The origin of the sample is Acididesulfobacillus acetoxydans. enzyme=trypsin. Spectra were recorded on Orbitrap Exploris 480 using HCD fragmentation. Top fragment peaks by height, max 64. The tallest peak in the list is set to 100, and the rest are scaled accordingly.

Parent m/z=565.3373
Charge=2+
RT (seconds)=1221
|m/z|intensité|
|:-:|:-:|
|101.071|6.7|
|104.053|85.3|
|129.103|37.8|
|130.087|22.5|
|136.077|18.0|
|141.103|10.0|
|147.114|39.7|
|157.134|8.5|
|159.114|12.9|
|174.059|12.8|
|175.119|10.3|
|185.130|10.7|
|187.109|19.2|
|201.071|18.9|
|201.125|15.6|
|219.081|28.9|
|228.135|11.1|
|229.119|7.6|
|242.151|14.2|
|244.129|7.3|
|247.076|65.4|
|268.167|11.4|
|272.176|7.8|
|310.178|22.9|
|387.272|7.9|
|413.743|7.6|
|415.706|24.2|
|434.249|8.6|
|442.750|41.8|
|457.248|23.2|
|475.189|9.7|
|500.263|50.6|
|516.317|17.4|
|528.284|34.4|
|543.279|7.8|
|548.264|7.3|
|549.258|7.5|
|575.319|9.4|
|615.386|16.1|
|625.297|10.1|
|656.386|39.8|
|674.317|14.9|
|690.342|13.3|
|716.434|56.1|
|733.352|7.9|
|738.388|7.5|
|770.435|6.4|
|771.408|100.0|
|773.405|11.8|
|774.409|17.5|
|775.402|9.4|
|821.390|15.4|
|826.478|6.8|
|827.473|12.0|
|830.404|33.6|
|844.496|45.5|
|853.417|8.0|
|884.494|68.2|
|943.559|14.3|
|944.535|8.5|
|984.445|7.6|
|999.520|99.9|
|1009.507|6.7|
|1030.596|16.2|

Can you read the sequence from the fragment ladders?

The precursor at m/z 565.3373, charge 2+, has a neutral mass of 1128.660 Da.

For the y series, read from the C-terminus and start from water plus a proton (19.018):
y1 175.119: +156.101 = R
y3 387.272: +212.153 = a gap (could be L/I + V, in either order)
y4 516.317: +129.045 = E
y5 615.386: +99.069 = V
y6 716.434: +101.048 = T
y7 844.496: +128.062 = Q
y8 943.559: +99.063 = V
y9 1030.596: +87.037 = S
What is left from the last y ion to MH+: 99.07 = V

Partial sequence: VSVQTVE[212.153 Da]R.

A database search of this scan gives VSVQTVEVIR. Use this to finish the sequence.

212.153 Da is VI, whose residues add up to 212.152.
Its calculated mass is 1128.650 Da, and the precursor gives 1128.660.

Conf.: 0.99
Fragment annotation:
mz,ion
101.071,immonium Q
159.114,a(2)
175.119,y(1)
187.109,b(2)
268.167,b(3)-18
387.272,y(3)
413.743,y(7)-18(2+)
516.317,y(4)
615.386,y(5)
716.434,y(6)
826.478,y(7)-18
827.473,y(7)-17
844.496,y(7)
943.559,y(8)
1030.596,y(9)